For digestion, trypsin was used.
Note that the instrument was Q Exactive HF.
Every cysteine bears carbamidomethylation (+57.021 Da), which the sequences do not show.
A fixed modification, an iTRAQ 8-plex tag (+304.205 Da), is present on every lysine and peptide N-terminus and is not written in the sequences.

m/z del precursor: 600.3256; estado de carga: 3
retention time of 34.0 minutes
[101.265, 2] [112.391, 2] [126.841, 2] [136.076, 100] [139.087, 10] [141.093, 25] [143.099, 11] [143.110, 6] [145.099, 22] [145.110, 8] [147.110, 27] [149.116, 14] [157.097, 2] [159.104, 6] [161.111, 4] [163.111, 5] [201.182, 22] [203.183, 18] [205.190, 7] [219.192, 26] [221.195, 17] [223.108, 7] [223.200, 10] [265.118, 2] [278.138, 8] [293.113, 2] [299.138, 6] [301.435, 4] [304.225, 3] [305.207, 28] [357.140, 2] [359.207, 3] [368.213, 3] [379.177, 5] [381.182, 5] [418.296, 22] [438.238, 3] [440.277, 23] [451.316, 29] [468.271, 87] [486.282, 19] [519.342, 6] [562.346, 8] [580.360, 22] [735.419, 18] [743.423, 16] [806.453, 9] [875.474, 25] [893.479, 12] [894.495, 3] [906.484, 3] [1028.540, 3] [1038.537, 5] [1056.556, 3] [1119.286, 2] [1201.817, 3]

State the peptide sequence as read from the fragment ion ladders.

The 3+ precursor ion, m/z 600.3256, has neutral mass 1797.955 Da.

Beginning at water plus a proton (19.018), read the y ions from the C-terminus:
y1 451.316: +432.298 = K(+304.21)
y2 580.360: +129.044 = E
y3 743.423: +163.063 = Y
y4 906.484: +163.061 = Y
Intact peptide (MH+) less the final y ion: 892.48 = an unassigned stretch

Reading the b ions from the N-terminus, with a proton (1.007) as the start:
b1 418.296: +417.289 = L/I with the terminal +304.21
b2 519.342: +101.046 = T
b4 735.419: +216.077 = a gap, perhaps D + T, or E + S
b5 806.453: +71.034 = A
b6 893.479: +87.026 = S
b7 1056.556: +163.077 = Y
Gap between the last b ion and the whole peptide (MH+, less water): 724.40 = an unassigned stretch

Putting the steps together: LT[216.077]ASYYEK. This is not a full sequence. Leu and Ile weigh the same, so both are written L.

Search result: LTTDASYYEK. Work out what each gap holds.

216.077: TD, 216.075 by calculation
The peptide's calculated mass is 1797.961 Da.

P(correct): 99%
Peak labels:
* 136.076 = immonium Y
* 418.296 = b1
* 451.316 = y1
* 519.342 = b2
* 562.346 = y2-H2O
* 580.360 = y2
* 735.419 = b4
* 743.423 = y3
* 806.453 = b5
* 875.474 = b6-H2O
* 893.479 = b6
* 906.484 = y4
* 1038.537 = b7-H2O
* 1056.556 = b7